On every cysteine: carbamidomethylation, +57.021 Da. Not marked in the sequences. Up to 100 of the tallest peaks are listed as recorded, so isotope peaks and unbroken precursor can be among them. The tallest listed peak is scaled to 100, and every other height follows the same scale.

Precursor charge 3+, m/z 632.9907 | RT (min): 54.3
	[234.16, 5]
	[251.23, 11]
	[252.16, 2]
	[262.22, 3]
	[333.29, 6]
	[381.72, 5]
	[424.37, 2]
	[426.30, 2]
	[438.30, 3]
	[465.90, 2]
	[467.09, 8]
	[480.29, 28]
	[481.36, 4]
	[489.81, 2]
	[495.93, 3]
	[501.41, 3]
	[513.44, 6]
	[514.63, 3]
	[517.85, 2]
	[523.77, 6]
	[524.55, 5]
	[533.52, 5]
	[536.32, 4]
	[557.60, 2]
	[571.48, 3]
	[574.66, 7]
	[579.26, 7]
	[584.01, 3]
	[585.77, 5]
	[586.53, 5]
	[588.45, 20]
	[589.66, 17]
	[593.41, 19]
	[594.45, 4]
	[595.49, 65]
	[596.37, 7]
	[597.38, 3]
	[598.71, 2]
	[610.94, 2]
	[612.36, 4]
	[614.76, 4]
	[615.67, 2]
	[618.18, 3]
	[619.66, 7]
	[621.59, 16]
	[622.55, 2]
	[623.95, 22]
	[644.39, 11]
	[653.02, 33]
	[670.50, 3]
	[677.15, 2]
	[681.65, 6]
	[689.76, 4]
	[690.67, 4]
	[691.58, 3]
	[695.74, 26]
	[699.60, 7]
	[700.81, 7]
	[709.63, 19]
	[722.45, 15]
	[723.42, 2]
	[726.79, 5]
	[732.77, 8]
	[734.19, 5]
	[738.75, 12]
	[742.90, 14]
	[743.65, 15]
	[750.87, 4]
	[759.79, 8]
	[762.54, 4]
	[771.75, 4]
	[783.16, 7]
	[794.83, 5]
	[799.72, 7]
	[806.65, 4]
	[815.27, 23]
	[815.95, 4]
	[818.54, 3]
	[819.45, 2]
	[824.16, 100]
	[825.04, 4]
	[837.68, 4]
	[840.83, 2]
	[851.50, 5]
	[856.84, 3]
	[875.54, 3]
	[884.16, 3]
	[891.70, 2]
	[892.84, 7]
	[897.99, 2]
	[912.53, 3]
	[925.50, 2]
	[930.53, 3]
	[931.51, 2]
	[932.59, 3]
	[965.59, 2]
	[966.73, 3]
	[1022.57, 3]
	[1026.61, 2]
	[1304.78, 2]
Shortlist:
1. IHERPELGNEEIFASR (confidence 99%)
PTMs: none
Share of listed intensity explained: 51%
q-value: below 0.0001
Observed mass: 1895.950 Da
Assignments: 262.22 (y2), 333.29 (y3), 480.29 (y4), 593.41 (y5), 722.45 (y6), 851.50 (y7), 965.59 (y8), 1022.57 (y9), 824.16 (y14 2+), 595.49 (y15 3+), 251.23 (b2), 536.32 (b4), 762.54 (b6), 875.54 (b7), 932.59 (b8), 588.45 (b10 2+), 1304.78 (b11), 653.02 (b11 2+), 709.63 (b12 2+), 623.95 (y11-H2O 2+), 815.27 (y14-H2O 2+ or y14-NH3 2+), 481.36 (y4 isotope), 594.45 (y5 isotope), 723.42 (y6 isotope)

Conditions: The sample comes from Staphylococcus aureus subsp. aureus str. Newman. Recorded for this sample: strain: Newman; material: cells; medium: chemically defined medium without methionine; treatment: methionine addition after methionine deprivation; dose: 10 mM methionine; time: 240 min after methionine addition; method: Orbitrap Elite, label-free. Enzymatic digestion was performed using trypsin. Fragment ions were generated by CID. MS2 resolution: low (0.5 m/z tolerance).